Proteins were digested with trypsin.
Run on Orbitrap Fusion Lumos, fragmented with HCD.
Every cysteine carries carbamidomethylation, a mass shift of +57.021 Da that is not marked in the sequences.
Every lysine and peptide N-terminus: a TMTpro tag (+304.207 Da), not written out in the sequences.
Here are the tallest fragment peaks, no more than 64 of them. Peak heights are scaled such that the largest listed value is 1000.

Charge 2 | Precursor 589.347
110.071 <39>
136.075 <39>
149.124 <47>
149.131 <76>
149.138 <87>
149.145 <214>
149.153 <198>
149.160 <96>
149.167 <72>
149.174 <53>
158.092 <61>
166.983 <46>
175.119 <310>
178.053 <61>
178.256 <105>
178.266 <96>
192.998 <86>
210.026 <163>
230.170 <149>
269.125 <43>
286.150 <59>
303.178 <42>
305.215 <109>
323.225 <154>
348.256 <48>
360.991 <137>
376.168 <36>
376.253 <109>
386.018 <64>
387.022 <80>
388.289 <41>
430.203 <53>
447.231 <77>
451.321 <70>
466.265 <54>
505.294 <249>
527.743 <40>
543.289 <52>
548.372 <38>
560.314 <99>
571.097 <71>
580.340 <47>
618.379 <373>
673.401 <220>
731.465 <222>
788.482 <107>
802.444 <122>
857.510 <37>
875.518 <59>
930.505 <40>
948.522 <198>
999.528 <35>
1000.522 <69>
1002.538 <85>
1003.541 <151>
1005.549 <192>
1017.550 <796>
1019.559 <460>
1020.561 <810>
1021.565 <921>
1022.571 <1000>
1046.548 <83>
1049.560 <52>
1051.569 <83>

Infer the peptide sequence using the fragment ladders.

For precursor m/z 589.347 and charge 2+: neutral mass 1176.679 Da.

Take water plus a proton (19.018) as the start and read the y series from the C-terminus:
y1 175.119: +156.101 = R
y2 303.178: +128.059 = Q
y4 447.231: +144.053 = perhaps G + S (order unknown)
y5 560.314: +113.083 = L/I
y6 673.401: +113.087 = L/I
y7 802.444: +129.043 = E
Delta (MH+ - last y): 375.24 = A with the terminal +304.21

b ions read from the N-terminal end; the starting point is a proton (1.007):
b1 376.253: +375.246 = A with the terminal +304.21
b2 505.294: +129.041 = E
b3 618.379: +113.085 = L/I
b4 731.465: +113.086 = L/I
b5 788.482: +57.017 = G
b6 875.518: +87.036 = S
Delta mass, final b ion to full peptide (MH+ minus water): 284.16 = perhaps Q + R (order unknown)

Calculated mass 1176.679 Da; matched peptide AEIIGSQR. Caveat: nothing in these steps tells L from I.

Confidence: confident
Fragment matches: 158.09 [y1-NH3], 175.12 [y1], 286.15 [y2-NH3], 303.18 [y2], 305.22 [cleaved tag], 348.26 [a1], 376.25 [b1], 430.20 [y4-NH3], 447.23 [y4], 505.29 [b2], 543.29 [y5-NH3], 560.31 [y5], 580.34 [precursor-H2O²⁺], 618.38 [b3], 673.40 [y6], 731.47 [b4], 788.48 [b5], 802.44 [y7], 857.51 [b6-H2O], 875.52 [b6]